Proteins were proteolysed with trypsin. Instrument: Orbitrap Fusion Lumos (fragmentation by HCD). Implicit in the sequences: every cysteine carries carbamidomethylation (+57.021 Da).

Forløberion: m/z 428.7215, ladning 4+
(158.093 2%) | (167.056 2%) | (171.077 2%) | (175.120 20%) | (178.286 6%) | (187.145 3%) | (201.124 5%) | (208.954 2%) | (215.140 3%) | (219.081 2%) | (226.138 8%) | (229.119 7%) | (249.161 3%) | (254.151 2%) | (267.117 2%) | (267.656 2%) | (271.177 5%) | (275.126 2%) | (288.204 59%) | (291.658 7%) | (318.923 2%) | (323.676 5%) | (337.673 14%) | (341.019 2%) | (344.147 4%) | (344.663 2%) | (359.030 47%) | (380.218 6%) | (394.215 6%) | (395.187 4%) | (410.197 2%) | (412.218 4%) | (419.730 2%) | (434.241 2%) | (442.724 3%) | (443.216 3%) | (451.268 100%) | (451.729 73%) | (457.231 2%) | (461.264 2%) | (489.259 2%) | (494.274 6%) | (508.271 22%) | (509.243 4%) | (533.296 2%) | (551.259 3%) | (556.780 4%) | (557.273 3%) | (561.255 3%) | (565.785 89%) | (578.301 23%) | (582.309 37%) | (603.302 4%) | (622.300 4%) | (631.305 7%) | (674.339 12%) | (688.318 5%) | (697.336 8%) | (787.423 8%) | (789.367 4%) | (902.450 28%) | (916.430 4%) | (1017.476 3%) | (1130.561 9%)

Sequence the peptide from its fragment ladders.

Converting the precursor at m/z 428.7215 (4+) to neutral mass gives 1710.857 Da.

y ladder as read from the C-terminus, with water plus a proton (19.018) as the base:
y1 175.120: +156.102 = R
y2 288.204: +113.084 = L/I
y3 451.268: +163.064 = Y
y4 582.309: +131.041 = M
y5 697.336: +115.027 = D
MH+ minus the last y ion: 1014.53 = residues not identified by this step

b series, N-terminal residue first, counted from a proton (1.007):
b2 215.140: +214.133 = a gap consistent with L/I + T
b4 489.259: +274.119 = a gap consistent with H + H
b5 603.302: +114.043 = N
b6 674.339: +71.037 = A
b7 787.423: +113.084 = L/I
b8 902.450: +115.027 = D
b10 1130.561: +228.111 = a gap consistent with D + L/I, or E + V, or M + P

The complement of y 697.336 lies 113.09 from b 902.450: L/I

What the steps support is {214.133}{274.119}NALDLDMYLR; they leave the rest open. Leu and Ile weigh the same, so both are written L.

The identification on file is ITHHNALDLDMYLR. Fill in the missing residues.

- IT: calculated 214.132, observed 214.133
- HH: calculated 274.118, observed 274.119
The peptide's calculated mass is 1710.851 Da.

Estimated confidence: secure, 99%
Peaks accounted for: 451.268 -> y3, 565.785 -> b10++, 451.729 -> b8++, 288.204 -> y2, 582.309 -> y4, 902.450 -> b8, 508.271 -> b9++, 175.120 -> y1, 337.673 -> b6++, 674.339 -> b6, 1130.561 -> b10, 787.423 -> b7, 226.138 -> y3++, 697.336 -> y5, 229.119 -> int LD, 291.658 -> y4++, 631.305 -> b11++, 394.215 -> b7++, 201.124 -> int LD-CO, 271.177 -> y2-NH3, 344.147 -> int DLD, 603.302 -> b5, 556.780 -> b10-H2O++, 622.300 -> b11-H2O++, 215.140 -> b2, 557.273 -> b10-NH3++, 187.145 -> a2, 442.724 -> b8-H2O++, 443.216 -> b8-NH3++, 489.259 -> b4, 158.093 -> y1-NH3, 434.241 -> y3-NH3, 461.264 -> a4, 457.231 -> int LDLD, 275.126 -> int HH